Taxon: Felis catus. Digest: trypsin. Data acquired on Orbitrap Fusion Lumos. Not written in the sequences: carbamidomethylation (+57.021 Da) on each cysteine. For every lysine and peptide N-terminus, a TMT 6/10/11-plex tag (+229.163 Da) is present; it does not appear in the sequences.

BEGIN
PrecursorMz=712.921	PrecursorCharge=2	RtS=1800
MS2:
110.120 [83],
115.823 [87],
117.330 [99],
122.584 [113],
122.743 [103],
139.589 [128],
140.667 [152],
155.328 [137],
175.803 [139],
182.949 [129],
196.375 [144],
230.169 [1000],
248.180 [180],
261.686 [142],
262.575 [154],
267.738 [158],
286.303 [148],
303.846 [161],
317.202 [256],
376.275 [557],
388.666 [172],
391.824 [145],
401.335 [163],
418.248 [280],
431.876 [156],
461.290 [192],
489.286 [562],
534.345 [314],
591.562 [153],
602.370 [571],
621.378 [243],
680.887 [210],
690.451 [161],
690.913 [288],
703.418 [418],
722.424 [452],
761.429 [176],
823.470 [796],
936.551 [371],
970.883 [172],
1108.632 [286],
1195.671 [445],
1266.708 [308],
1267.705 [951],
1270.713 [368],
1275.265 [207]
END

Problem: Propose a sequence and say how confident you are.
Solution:
1) STAITTSSAK [99%]

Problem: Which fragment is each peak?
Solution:
230.17  tag ion
823.47  y6
602.37  b4
489.29  b3
376.28  y1
722.42  y5
703.42  b5
936.55  y7
534.35  y3
1108.63  y9
418.25  b2
317.20  b1
621.38  y4
461.29  a3

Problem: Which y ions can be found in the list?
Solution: y1, y3, y4, y5, y6, y7 and y9.

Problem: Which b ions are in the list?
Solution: b1, b2, b3, b4 and b5.

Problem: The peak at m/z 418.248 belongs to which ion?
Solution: That peak, m/z 418.248, is b2: the first 2 residues (ST), charge 1+.

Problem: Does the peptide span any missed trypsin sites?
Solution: There are none.